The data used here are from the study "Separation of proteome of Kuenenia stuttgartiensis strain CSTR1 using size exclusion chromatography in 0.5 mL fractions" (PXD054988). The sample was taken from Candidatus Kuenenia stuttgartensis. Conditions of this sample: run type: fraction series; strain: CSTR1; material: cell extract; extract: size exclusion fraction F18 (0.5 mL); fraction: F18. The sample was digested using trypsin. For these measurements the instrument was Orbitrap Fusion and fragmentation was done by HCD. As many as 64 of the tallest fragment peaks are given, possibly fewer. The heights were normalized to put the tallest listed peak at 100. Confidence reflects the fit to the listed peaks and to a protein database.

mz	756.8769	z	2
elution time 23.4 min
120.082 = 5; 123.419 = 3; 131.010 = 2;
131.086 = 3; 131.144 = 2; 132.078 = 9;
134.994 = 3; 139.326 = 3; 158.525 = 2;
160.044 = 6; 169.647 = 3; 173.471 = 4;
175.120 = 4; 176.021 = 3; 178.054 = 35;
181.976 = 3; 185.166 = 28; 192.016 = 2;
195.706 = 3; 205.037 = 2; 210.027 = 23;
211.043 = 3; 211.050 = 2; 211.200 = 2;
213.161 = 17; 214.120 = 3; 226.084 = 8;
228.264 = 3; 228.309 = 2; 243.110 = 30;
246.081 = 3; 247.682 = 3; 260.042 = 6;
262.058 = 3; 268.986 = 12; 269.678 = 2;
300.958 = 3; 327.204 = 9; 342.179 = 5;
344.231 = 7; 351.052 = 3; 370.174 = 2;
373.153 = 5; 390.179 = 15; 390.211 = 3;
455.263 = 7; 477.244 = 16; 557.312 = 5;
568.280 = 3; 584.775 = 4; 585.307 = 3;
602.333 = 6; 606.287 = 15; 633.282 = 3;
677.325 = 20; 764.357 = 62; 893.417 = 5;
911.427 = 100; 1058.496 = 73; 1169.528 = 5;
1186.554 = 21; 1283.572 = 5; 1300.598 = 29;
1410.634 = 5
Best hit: LVNQFFSAESNTR, 99%
Formula: C66H101N19O22
Monoisotopic mass: 1511.7369 Da
Precursor mass error: +1.6 ppm
Backbone bonds with an ion: 10 of 12
Neutral mass: 1511.739 Da
Peptide ends: one end was not made by the enzyme
Residues whose order the peaks leave open: L1-V2, N11-T12
Fragment assignments:
  911.427 y8
  1058.496 y9
  764.357 y7
  243.110 internal NQ
  1300.598 y11
  185.166 a2
  1186.554 y10
  677.325 y6
  213.161 b2
  477.244 y4
  390.179 internal NQF
  606.287 y5
  327.204 b3
  455.263 b4
  602.333 b5
  1283.572 y11-NH3
  1169.528 y10-NH3
  120.082 immonium F
  342.179 internal VNQ
  893.417 y8-H2O
  584.775 y10-H2O^2+
  175.120 y1
  214.120 internal VN
  390.211 y3
  585.307 b5-NH3